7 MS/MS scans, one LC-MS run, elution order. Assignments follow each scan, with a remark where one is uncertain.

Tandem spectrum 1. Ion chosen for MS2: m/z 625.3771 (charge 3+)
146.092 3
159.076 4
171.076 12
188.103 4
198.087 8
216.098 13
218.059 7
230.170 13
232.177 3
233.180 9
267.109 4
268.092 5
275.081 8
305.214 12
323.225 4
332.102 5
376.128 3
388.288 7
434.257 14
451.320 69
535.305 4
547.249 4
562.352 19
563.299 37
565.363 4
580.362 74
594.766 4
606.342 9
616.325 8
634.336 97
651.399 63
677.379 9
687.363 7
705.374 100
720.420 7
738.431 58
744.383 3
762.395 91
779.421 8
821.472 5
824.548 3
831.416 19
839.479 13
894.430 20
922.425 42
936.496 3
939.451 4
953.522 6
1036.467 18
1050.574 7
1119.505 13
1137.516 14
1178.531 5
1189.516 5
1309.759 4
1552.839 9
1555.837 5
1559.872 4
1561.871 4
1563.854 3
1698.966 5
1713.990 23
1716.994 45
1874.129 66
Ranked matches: {"[TMTpro]-SK[TMTpro]PTTADNK[TMTpro]": "fair"}
Peak annotations: 305.214: cleaved tag | 451.320: y1 | 562.352: b5++ | 565.363: y2 | 824.548: b2 | 936.496: y6-NH3 | 953.522: y6 | 1050.574: y7 | 1309.759: b7

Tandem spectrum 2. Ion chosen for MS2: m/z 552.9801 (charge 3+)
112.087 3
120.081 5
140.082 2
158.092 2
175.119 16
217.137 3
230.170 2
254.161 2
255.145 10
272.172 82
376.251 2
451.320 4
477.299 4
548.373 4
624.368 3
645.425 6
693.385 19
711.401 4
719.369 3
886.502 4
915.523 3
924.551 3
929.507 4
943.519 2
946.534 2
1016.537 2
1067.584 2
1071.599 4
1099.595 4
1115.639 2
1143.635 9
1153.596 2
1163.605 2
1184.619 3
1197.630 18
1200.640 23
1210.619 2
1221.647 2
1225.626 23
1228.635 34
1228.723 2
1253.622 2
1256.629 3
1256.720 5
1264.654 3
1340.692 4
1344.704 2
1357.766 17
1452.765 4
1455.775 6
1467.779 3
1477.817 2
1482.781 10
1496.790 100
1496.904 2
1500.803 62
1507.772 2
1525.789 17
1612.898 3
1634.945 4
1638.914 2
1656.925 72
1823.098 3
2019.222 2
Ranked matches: unidentified

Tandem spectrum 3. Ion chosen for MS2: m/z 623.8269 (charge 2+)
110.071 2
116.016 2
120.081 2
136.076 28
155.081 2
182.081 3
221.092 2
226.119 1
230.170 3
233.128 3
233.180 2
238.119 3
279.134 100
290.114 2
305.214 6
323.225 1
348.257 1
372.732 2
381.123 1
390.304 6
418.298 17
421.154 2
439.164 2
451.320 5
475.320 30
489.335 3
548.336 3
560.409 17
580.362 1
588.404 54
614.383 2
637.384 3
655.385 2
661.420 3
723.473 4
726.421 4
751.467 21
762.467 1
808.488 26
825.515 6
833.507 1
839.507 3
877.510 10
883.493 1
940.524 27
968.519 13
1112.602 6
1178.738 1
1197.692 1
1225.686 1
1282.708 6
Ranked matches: {"[TMTpro]-LGIYGC[Carbamidomethyl]PY": "firm"}
Intensity explained: 80%; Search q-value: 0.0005; Protein match: Contactin-associated protein 1 (Cntnap1, P97846); Protein's organism: Rattus norvegicus
Peak annotations: 136.076: immonium Y | 182.081: y1 | 221.092: internal YG | 279.134: y2 | 305.214: cleaved tag | 381.123: internal YGC[Carbamidomethyl] | 390.304: a1 | 418.298: b1 | 421.154: y3-H2O | 439.164: y3 | 475.320: b2 | 560.409: a3 | 588.404: b3 | 723.473: a4 | 751.467: b4 | 808.488: b5 | 940.524: a6 | 968.519: b6

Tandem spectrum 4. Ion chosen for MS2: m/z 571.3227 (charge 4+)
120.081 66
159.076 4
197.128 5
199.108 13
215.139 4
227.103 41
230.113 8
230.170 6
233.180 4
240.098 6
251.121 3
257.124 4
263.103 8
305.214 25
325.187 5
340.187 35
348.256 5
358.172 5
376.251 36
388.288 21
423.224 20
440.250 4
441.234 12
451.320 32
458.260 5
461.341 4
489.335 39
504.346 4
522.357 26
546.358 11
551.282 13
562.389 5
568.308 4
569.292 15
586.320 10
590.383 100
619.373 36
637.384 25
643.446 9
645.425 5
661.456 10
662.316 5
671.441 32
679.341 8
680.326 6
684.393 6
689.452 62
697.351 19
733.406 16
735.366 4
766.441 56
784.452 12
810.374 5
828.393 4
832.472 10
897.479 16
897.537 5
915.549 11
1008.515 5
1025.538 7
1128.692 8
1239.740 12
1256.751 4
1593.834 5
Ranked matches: no peptide assigned

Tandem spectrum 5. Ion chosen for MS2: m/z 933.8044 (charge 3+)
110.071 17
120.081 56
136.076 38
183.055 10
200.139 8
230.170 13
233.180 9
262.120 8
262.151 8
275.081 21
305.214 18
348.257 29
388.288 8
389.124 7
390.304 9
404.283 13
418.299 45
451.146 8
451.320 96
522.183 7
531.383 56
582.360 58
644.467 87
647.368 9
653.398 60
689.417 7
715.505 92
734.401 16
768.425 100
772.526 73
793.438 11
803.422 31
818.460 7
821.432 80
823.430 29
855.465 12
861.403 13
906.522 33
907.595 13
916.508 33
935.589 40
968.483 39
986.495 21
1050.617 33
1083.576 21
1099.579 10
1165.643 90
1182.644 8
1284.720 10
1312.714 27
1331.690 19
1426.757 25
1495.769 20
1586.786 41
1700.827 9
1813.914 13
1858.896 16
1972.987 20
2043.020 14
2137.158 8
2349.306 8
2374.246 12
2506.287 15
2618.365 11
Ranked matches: {"[TMTpro]-LLLAGYDDFNC[Carbamidomethyl]NIW[Dioxidation]DAMK[TMTpro]": "good"}
Intensity explained: 68%; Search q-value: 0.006; Protein match: Guanine nucleotide-binding protein G(I)/G(S)/G(T) subunit beta-2 (Gnb2, P54313); Protein's organism: Rattus norvegicus
Peak annotations: 120.081: immonium F | 136.076: immonium Y | 262.120: internal FN | 275.081: internal NC[Carbamidomethyl] | 305.214: cleaved tag | 389.124: internal NC[Carbamidomethyl]N | 390.304: a1 | 418.299: b1 | 451.146: internal GYDD | 451.320: y1 | 531.383: b2 | 582.360: y2 | 644.467: b3 | 653.398: y3 | 715.505: b4 | 768.425: y4 | 772.526: b5 | 907.595: a6 | 935.589: b6 | 968.483: y5-H2O | 986.495: y5 | 1050.617: b7 | 1099.579: y6 | 1165.643: b8 | 1284.720: a9 | 1312.714: b9 | 1426.757: b10 | 1586.786: b11 | 1700.827: b12 | 1813.914: b13

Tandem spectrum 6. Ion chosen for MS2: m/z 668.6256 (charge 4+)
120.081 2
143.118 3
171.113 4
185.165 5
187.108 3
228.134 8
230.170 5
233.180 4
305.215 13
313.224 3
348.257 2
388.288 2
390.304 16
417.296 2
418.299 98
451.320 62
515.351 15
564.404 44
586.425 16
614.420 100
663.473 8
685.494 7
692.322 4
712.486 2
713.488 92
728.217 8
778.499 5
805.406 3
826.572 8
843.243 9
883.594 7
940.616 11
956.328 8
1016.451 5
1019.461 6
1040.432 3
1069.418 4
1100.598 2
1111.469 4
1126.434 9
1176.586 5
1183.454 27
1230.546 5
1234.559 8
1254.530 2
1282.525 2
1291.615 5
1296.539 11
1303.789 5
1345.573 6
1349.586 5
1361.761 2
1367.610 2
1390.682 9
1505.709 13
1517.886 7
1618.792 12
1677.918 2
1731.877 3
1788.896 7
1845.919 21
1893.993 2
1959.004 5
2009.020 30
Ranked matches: {"[TMTpro]-LPVVIGGLLDVDC[Carbamidomethyl]SEDVIK[TMTpro] + a sodium ion in place of a proton (+21.982 Da) (site open)": "good"}
Protein match: Clathrin heavy chain 1 (Cltc, P11442); Protein's organism: Rattus norvegicus
Peak annotations: 143.118: internal IG-CO | 171.113: internal IG | 228.134: internal IGG | 305.215: cleaved tag | 390.304: a1 | 418.299: b1 | 451.320: y1 | 515.351: b2 | 564.404: y2 | 586.425: a3 | 614.420: b3 | 663.473: y3 | 685.494: a4 | 713.488: b4 | 778.499: y4 | 826.572: b5 | 883.594: b6 | 940.616: b7 | 1291.615: y8 | 1390.682: y9 | 1505.709: y10 | 1517.886: b12 | 1618.792: y11 | 1677.918: b13 | 1731.877: y12 | 1788.896: y13 | 1845.919: y14 | 1893.993: b15 | 1959.004: y15 | 2009.020: b16

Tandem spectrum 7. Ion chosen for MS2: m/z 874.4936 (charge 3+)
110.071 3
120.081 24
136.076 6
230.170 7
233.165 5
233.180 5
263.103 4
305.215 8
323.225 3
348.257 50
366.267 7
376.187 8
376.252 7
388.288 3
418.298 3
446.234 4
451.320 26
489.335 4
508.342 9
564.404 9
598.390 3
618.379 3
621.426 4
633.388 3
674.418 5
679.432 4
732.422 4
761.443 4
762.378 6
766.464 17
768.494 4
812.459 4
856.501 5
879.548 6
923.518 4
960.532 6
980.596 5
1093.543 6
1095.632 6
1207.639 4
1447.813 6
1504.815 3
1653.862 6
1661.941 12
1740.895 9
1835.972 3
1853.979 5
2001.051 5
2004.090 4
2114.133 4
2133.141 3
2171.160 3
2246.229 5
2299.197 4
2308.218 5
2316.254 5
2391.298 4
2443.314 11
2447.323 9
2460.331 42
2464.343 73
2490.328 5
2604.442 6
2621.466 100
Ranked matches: {"[TMTpro]-AIENIDTLTNLESLFLGK[TMTpro], carrying a sodium ion in place of a proton (+21.982 Da) at an undetermined site": "good"}
Peak annotations: 120.081: immonium F | 305.215: cleaved tag | 348.257: a1 | 376.252: b1 | 451.320: y1 | 489.335: b2 | 508.342: y2 | 618.379: b3 | 621.426: y3 | 732.422: b4 | 768.494: y4 | 960.532: b6 | 1447.813: y10 | 1653.862: b12 | 1661.941: y12 | 1740.895: b13 | 1835.972: b14-H2O | 1853.979: b14 | 2001.051: b15 | 2004.090: y15 | 2114.133: b16 | 2133.141: y16 | 2171.160: b17 | 2246.229: y17 | 2621.466: prec

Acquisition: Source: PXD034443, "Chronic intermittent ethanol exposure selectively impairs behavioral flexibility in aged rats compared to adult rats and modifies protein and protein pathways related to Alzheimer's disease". The biological source of the sample is Rattus norvegicus. Experimental condition: material: hippocampus; time: aged (70 weeks old at start); tmt mix: ethanol gavage and water gavage rats; fraction: 10. Digestion enzyme: trypsin. Instrument: Q Exactive HF.